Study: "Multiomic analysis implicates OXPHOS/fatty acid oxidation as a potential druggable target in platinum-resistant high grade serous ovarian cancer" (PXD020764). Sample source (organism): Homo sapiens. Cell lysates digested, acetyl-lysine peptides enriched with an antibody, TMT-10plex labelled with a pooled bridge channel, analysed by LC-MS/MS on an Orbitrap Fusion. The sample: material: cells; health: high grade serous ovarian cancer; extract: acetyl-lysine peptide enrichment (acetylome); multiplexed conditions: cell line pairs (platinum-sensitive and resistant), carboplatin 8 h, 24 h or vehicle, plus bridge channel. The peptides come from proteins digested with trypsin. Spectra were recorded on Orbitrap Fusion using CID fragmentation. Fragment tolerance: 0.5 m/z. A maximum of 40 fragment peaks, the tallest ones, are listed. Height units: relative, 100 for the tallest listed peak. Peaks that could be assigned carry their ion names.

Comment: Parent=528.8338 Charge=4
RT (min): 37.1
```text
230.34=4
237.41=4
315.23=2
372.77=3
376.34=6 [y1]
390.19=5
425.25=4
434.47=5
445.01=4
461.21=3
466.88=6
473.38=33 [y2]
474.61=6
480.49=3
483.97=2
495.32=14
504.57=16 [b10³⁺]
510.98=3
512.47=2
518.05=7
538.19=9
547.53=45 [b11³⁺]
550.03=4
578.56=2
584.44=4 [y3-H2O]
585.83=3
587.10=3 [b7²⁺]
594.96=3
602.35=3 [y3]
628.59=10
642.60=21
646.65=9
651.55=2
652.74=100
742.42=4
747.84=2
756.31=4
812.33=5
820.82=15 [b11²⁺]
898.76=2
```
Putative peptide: (tmt)-TISK(tmt)ARGQPLEPK(tmt) (confidence 99%)
Mods: a TMT 6/10/11-plex tag on the N-terminus, a TMT 6/10/11-plex tag on K4 and a TMT 6/10/11-plex tag on K13; Monoisotopic mass: 2111.3035 Da; Precursor error: +1.2 ppm; Intensity explained: 33%; Bonds covered: 4 of 12; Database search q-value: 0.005